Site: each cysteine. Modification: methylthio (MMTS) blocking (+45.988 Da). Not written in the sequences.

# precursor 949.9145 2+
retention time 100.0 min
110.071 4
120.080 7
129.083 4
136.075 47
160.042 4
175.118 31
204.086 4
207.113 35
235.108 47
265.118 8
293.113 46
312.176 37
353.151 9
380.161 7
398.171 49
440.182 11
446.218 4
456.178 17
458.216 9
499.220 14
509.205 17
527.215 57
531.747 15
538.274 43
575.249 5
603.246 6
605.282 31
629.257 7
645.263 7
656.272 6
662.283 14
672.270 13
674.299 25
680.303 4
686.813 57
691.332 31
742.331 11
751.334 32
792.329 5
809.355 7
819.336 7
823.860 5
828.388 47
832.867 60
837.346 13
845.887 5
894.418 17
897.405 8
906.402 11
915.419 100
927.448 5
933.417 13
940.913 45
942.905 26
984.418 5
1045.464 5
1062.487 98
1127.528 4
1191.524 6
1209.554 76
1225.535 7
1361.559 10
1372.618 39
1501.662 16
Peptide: SFYEYFFSHH[Oxidation]PEHR
How sure: 75%
Observed mass: 1897.814 Da
Peak identities:
| m/z | ion |
|---|---|
| 175.12 | y1 |
| 312.18 | y2 |
| 538.27 | y4 |
| 691.33 | y5 |
| 828.39 | y6 |
| 915.42 | y7 |
| 458.22 | y7^2 |
| 1062.49 | y8 |
| 531.75 | y8^2 |
| 1209.55 | y9 |
| 605.28 | y9^2 |
| 1372.62 | y10 |
| 686.81 | y10^2 |
| 1501.66 | y11 |
| 751.33 | y11^2 |
| 832.87 | y12^2 |
| 906.40 | y13^2 |
| 235.11 | b2 |
| 398.17 | b3 |
| 527.22 | b4 |
| 837.35 | b6 |
| 984.42 | b7 |
| 1361.56 | b10 |
| 674.30 | y5-17 |
| 897.41 | y7-18 |
| 1045.46 | y8-17 |
| 742.33 | y11-18^2 |
| 823.86 | y12-18^2 |
| 380.16 | b3-18 |
| 509.21 | b4-18 |
| 672.27 | b5-18 |
| 819.34 | b6-18 |
| 207.11 | a2 |
| 499.22 | a4 |
| 809.36 | a6 |
| 940.91 | prec-18^2 |
| 265.12 | int YE-28 |
| 293.11 | int YE |
| 440.18 | int FYE |
| 456.18 | int YEY |
| 603.25 | int FYEY |
| 110.07 | H immonium |
| 120.08 | F immonium |
| 136.08 | Y immonium |

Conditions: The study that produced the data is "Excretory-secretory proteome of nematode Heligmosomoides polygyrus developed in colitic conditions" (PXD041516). The sample comes from Heligmosomoides polygyrus bakeri. Experimental condition: material: excretory-secretory products; time: L4 stage (6 days post infection). Digestion enzyme: trypsin. Spectrometer: LTQ Orbitrap Elite.